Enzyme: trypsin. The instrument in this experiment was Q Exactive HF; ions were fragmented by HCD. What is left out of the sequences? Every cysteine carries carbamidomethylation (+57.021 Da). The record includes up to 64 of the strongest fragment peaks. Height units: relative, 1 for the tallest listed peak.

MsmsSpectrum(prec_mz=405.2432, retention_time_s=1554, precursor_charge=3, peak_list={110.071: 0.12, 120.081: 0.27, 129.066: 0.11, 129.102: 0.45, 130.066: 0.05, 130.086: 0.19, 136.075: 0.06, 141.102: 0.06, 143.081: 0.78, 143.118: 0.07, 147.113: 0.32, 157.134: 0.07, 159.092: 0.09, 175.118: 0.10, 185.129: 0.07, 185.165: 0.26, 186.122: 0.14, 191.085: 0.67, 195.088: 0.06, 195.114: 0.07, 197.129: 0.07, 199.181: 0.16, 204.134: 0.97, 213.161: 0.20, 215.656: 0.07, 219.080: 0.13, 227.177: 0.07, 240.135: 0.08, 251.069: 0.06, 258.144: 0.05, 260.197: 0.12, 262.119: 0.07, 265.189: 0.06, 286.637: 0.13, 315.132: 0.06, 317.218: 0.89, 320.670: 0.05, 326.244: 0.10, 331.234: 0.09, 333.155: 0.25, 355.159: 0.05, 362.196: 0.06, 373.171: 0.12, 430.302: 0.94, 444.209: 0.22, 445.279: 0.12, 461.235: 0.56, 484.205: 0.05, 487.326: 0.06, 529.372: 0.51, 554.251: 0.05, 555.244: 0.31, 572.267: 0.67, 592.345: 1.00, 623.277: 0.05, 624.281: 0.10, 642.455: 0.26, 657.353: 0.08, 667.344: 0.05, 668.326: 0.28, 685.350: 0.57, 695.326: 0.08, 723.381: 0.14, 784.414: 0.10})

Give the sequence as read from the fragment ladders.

For the precursor at m/z 405.2432 in charge state 3+, the neutral mass is 1212.708 Da.

We read the y series from the C-terminus, starting from water plus a proton (19.018):
y1 147.113: +128.095 = K
y2 204.134: +57.021 = G
y3 317.218: +113.084 = L/I
y4 430.302: +113.084 = L/I
y5 529.372: +99.070 = V
y6 642.455: +113.083 = L/I
End of the y ladder to MH+: 571.26 = an unresolved gap

b ladder, read from the N-terminal end, beginning with a proton (1.007):
b2 258.144: +257.137 = tentatively E + K, or R + T, order unknown
b3 373.171: +115.027 = D
b4 444.209: +71.038 = A
b5 572.267: +128.058 = Q
b6 685.350: +113.083 = L/I
b7 784.414: +99.064 = V

Result: [257.137]DAQLVLLGK, incomplete where a mass is shown. Any L could be I.

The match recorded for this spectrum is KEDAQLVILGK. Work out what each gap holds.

KE weighs 257.138, for the gap of 257.137.
Peptide mass: 1212.708 Da (calculated).

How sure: 0.99
Peak assignments:
147.113  y(1)
204.134  y(2)
317.218  y(3)
430.302  y(4)
215.656  y(4)²⁺
529.372  y(5)
265.189  y(5)²⁺
642.455  y(6)
258.144  b(2)
373.171  b(3)
444.209  b(4)
572.267  b(5)
286.637  b(5)²⁺
685.350  b(6)
784.414  b(7)
129.102  y(1)-H2O
130.086  y(1)-NH3
186.122  y(2)-H2O
240.135  b(2)-H2O
355.159  b(3)-H2O
554.251  b(5)-H2O
555.244  b(5)-NH3
667.344  b(6)-H2O
668.326  b(6)-NH3
657.353  a(6)
185.165  internal LV-CO
199.181  internal IL-CO
213.161  internal LV
227.177  internal IL
315.132  internal DAQ
326.244  internal LVI
Likely co-fragmented peptide: SMFNALK [z=2] - b(2) 219.080, y(2) 260.197, y(3) 331.234, y(4) 445.279, y(5) 592.345, y(6) 723.381